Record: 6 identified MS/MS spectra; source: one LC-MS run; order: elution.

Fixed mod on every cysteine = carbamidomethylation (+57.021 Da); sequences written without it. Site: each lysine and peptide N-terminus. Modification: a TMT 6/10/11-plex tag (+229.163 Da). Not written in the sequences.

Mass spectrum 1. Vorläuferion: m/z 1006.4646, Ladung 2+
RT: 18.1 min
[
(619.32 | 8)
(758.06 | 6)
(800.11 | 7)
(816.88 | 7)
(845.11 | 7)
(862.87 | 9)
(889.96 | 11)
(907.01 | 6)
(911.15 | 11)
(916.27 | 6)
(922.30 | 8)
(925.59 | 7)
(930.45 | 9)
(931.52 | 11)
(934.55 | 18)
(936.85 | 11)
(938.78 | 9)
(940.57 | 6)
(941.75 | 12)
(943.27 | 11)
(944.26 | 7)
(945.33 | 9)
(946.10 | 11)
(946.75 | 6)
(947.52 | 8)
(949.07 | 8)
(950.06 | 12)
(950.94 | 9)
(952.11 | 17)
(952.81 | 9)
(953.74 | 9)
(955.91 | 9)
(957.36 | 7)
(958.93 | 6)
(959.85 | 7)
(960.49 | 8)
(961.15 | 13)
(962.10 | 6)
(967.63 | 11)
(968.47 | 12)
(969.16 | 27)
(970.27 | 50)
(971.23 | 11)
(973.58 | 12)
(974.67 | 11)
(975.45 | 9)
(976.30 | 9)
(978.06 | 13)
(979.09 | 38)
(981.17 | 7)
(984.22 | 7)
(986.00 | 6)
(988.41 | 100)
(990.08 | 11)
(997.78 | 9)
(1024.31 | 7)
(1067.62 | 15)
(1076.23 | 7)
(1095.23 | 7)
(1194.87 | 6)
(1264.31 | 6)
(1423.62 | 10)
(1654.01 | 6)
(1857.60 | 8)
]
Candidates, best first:
- ETENNQMTSESGATAGR	90%
Mods: only the fixed ones
Bond coverage: 3 of 16
Labelled peaks:
mz,ion
619.32,y(7)
945.33,b(6)
997.78,parent-H2O++
1067.62,y(11)
1423.62,y(14)

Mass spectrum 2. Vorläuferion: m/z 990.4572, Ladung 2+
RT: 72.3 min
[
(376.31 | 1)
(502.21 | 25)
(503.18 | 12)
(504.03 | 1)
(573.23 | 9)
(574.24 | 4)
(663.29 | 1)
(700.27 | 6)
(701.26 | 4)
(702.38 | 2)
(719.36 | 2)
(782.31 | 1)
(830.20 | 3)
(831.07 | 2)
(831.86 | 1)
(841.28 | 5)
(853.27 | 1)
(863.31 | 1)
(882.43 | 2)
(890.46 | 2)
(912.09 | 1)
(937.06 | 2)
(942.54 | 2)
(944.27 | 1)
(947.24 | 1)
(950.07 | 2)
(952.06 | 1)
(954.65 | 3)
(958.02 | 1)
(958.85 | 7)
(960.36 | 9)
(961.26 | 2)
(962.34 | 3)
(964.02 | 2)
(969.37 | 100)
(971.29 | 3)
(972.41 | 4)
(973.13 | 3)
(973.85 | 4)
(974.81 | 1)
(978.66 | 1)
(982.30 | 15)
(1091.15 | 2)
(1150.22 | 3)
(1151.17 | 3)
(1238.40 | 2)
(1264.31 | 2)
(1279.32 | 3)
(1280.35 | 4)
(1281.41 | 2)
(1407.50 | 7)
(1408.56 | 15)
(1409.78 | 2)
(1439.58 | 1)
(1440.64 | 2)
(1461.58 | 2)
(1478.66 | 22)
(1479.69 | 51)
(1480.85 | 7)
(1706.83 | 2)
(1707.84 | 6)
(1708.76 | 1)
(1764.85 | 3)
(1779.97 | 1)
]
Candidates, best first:
- DSSAGSDTSLEGAAPMGPT	90%
Mods: only the fixed ones
Bond coverage: 5 of 18
Labelled peaks:
mz,ion
502.21,y(5)
573.23,y(6)
574.24,y(6) iso1
701.26,y(8)
702.38,y(8) iso1
830.20,y(9)
831.07,y(9) iso1
982.30,parent-NH3++
1407.50,b(13)
1461.58,y(16)
1478.66,b(14)

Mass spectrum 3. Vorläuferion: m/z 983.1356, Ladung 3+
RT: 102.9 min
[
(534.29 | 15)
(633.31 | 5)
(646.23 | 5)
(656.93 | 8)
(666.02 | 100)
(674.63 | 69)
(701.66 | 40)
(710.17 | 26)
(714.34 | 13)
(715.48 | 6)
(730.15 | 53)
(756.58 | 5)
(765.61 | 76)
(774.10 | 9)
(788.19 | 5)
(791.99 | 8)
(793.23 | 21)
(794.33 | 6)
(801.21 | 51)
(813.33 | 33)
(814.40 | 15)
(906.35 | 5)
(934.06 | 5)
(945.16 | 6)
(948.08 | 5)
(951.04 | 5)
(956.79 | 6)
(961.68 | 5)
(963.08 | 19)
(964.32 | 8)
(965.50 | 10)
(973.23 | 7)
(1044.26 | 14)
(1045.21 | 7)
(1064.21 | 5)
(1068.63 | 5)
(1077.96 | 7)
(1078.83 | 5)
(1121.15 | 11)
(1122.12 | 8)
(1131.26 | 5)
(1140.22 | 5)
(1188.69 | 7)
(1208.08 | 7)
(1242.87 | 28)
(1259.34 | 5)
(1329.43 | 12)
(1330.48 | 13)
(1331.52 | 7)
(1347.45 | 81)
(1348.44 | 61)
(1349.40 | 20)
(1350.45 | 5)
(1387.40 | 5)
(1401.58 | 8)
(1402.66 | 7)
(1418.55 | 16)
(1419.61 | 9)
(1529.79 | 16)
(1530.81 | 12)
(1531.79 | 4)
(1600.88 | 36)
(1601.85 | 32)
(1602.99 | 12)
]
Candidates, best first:
- CGPGLVCASQAAGAAPEGTGLCVCAQR	99%
Mods: only the fixed ones
Bond coverage: 18 of 26
Labelled peaks:
mz,ion
534.29,y(4)
633.31,y(5)
666.02,b(11)++
674.63,y(12)++
710.17,y(13)++
714.34,b(5)
715.48,b(5) iso1
730.15,b(13)++
765.61,b(14)++
774.10,y(15)++
791.99,b(15)-H2O++
793.23,y(6)
794.33,y(6) iso1
801.21,b(15)++
813.33,b(6)
814.40,b(6) iso1
906.35,y(7)
963.08,y(8)
973.23,b(7)
1044.26,b(8)
1045.21,b(8) iso1
1064.21,y(9)
1077.96,b(21)++
1121.15,y(10)
1122.12,y(10) iso1
1131.26,b(9)
1259.34,b(10)
1329.43,y(12)-H2O
1330.48,b(11) or y(12)-NH3
1347.45,y(12)
1348.44,y(12) iso1
1401.58,b(12)
1402.66,b(12) iso1
1418.55,y(13)
1419.61,y(13) iso1
1529.79,b(14)
1530.81,b(14) iso1
1600.88,b(15)
1601.85,b(15) iso1

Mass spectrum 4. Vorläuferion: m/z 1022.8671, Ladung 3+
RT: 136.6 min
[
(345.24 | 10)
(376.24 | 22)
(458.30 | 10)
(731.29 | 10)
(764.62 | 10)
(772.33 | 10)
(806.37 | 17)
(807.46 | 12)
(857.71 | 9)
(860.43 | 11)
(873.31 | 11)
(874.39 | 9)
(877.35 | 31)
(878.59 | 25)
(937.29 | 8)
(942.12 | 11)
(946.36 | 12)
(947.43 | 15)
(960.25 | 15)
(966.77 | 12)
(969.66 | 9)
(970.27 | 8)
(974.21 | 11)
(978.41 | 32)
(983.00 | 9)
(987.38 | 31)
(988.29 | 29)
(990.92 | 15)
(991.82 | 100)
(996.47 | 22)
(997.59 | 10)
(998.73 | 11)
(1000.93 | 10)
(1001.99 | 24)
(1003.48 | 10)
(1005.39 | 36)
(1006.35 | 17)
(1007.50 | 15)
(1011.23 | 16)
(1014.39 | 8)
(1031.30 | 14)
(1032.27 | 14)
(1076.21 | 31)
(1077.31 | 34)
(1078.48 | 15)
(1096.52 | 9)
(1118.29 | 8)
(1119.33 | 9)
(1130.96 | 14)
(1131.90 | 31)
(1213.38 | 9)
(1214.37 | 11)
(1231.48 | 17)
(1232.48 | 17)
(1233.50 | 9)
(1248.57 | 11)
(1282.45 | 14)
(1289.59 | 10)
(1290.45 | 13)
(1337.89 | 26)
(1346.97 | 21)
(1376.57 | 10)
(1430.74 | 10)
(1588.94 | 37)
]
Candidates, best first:
- IQTSLTSASLGSADENSVAQADDSLK	99%
Mods: only the fixed ones
Bond coverage: 12 of 25
Labelled peaks:
mz,ion
376.24,y(1)
772.33,b(5)
806.37,y(5)
807.46,y(5) iso1
860.43,y(6)-NH3
873.31,b(6)
877.35,y(6)
946.36,b(17)++
960.25,b(7)
987.38,b(18)-H2O++ or y(7)-H2O
1003.48,a(8)
1005.39,y(7)
1006.35,y(7) iso1
1014.39,b(8)-NH3
1031.30,b(8) or b(19)++
1076.21,y(8)
1130.96,b(21)++
1231.48,b(10)
1248.57,y(23)++
1289.59,b(24)++ or y(24)-H2O++
1376.57,y(11)

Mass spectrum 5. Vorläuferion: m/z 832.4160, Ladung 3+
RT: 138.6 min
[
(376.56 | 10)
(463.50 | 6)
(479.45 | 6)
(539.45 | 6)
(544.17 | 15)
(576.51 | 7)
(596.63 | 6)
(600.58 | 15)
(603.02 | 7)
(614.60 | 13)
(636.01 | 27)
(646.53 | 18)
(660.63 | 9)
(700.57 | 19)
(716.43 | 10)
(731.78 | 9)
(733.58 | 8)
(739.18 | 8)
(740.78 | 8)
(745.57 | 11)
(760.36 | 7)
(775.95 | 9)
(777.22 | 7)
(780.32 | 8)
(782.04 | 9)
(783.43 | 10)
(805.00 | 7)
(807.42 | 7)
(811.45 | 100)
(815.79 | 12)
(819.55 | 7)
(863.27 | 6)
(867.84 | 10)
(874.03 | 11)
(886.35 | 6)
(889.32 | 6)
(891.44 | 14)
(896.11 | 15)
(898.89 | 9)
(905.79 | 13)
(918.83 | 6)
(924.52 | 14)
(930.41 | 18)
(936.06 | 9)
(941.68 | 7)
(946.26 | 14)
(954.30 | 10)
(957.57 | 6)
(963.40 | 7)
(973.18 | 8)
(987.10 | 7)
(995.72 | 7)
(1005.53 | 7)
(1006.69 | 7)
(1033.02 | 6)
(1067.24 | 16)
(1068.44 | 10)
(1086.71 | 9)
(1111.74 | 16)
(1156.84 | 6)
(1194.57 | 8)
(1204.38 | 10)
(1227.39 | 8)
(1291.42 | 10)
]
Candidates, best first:
- EEFTAFLHPEEFEHM(+15.99)K	90%
Mods: oxidation on M15
Bond coverage: 7 of 15
Labelled peaks:
mz,ion
646.53,y(8)++
780.32,b(11)++
807.42,b(5)
954.30,b(6)
987.10,b(14)++
1067.24,b(7)
1068.44,b(7) iso1
1194.57,y(7)
1204.38,b(8)
1291.42,y(8)

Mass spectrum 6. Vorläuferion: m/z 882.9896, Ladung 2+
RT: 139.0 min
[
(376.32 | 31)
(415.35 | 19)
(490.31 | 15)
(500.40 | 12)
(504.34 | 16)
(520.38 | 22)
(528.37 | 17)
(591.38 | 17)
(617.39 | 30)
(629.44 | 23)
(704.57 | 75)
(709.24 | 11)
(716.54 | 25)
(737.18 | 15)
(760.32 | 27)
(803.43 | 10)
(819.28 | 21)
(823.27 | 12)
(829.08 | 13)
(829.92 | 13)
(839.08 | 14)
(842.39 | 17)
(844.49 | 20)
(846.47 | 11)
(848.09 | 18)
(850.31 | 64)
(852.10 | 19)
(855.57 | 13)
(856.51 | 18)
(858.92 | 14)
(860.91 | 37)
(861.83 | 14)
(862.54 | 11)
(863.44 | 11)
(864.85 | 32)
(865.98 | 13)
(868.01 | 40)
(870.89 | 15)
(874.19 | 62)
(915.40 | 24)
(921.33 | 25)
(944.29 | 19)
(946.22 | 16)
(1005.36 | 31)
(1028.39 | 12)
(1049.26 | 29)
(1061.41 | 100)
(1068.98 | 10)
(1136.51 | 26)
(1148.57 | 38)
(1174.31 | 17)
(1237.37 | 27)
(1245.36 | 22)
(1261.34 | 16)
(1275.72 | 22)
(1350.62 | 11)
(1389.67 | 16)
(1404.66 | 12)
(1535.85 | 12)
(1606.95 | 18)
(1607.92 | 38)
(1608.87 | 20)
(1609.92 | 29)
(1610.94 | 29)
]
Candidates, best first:
- GQITMWDLASGK	99%
Mods: only the fixed ones
Bond coverage: 9 of 11
Labelled peaks:
mz,ion
376.32,y(1)
500.40,a(3)
520.38,y(3)
528.37,b(3)
591.38,y(4)
629.44,b(4)
704.57,y(5)
760.32,b(5)
819.28,y(6)
874.19,parent-H2O++
946.22,b(6)
1005.36,y(7)
1061.41,b(7)
1136.51,y(8)
1237.37,y(9)
1245.36,b(9)
1350.62,y(10)
1389.67,b(11)

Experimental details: Source organism: Homo sapiens. The sample: run type: fraction series; material: hiPSC-derived pancreatic endocrine cells and adult pancreatic islets (mixed in TMT pool); extract: basic pH reversed-phase peptide fraction. The sample was digested using trypsin. Run on Orbitrap Fusion, fragmented with CID. Fragment masses are of low resolution, good to about 0.5 m/z.